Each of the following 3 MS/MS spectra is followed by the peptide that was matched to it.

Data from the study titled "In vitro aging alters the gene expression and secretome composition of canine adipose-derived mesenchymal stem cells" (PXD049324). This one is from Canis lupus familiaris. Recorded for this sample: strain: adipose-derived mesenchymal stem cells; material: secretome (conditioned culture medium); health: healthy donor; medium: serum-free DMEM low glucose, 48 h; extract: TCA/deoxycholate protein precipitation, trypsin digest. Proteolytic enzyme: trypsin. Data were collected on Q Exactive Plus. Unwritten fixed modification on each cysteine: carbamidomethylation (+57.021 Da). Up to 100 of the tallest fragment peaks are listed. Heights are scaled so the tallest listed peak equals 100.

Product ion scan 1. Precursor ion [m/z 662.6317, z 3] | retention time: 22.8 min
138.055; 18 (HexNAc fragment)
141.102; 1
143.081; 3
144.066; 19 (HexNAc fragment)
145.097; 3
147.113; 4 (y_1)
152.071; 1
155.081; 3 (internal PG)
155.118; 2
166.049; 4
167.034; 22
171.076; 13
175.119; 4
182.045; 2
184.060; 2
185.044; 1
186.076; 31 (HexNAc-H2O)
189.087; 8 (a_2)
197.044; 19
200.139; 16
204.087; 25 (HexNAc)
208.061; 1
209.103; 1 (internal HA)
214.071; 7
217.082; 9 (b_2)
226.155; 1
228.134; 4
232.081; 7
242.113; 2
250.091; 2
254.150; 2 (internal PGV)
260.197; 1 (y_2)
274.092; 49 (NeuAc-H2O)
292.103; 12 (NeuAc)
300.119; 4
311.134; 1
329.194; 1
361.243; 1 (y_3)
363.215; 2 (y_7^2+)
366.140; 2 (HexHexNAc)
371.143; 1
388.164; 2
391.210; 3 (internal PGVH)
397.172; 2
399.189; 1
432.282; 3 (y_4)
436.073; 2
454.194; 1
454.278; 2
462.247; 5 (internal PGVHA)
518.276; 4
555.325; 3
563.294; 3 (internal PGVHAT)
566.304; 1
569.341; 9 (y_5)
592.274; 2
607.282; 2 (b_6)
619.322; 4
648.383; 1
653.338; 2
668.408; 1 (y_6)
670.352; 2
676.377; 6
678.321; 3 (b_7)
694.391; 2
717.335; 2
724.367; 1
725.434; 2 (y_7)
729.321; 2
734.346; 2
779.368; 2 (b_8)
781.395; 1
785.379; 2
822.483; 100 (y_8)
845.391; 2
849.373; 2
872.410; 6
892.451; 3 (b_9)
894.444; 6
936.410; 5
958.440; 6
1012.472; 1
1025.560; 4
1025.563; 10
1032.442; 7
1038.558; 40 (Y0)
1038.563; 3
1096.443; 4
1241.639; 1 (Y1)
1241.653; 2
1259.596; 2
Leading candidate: TDPGVHATLK and O-linked sugar of composition HexNAc1Hex1NeuAc2 (+947.323 Da), position not fixed by the fragments [0.90]

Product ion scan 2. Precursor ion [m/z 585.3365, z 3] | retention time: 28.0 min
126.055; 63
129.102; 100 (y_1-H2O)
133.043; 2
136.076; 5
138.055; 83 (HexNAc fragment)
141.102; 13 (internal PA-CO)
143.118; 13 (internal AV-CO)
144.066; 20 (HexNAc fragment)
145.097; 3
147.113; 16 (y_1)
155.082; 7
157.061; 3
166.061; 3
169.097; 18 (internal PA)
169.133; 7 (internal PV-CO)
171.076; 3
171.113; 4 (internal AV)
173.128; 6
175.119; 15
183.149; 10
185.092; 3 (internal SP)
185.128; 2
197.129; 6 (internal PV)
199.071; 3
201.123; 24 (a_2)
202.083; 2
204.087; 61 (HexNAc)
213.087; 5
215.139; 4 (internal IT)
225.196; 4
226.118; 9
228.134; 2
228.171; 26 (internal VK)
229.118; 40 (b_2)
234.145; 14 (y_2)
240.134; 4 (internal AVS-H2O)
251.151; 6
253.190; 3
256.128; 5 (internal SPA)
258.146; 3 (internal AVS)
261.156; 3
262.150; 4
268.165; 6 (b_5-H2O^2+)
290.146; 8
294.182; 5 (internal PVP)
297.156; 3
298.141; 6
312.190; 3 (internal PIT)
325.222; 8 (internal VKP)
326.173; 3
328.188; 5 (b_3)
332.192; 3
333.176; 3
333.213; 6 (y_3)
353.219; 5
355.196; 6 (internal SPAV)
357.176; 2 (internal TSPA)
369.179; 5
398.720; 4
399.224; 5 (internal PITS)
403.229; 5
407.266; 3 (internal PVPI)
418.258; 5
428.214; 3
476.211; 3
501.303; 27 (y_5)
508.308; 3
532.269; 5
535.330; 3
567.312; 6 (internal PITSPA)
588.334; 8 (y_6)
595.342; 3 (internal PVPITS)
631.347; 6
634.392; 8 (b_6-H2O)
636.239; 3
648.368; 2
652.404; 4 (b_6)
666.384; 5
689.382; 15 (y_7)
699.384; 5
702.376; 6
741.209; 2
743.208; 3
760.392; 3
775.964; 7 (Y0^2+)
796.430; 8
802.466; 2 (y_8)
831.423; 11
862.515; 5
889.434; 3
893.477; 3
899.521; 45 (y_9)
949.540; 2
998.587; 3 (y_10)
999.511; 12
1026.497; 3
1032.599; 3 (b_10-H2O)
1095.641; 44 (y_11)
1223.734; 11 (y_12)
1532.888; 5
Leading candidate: EVVKPVPITSPAVSK + O-linked sugar of composition HexNAc1 (+203.079 Da) (site open) [0.90]

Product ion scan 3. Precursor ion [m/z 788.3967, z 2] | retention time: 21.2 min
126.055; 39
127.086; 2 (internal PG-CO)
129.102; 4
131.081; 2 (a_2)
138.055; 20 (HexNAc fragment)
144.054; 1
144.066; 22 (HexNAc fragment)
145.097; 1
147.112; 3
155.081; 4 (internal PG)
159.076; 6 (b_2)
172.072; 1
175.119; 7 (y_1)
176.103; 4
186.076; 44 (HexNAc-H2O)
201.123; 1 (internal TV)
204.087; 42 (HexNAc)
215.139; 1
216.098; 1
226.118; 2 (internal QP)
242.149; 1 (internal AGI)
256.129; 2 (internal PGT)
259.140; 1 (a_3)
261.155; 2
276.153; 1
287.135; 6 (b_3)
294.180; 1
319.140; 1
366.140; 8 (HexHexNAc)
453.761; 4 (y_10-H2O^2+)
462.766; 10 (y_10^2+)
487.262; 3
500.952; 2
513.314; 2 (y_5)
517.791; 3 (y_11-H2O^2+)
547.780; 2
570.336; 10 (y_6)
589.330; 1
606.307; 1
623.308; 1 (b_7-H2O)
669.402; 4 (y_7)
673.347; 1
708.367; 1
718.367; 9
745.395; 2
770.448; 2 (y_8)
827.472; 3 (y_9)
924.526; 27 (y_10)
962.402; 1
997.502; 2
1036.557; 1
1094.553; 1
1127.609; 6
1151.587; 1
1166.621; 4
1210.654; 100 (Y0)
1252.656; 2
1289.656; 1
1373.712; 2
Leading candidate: TGQPGTVGPAGIR plus O-linked sugar of composition HexNAc1Hex1 (+365.132 Da), site not determined [0.90]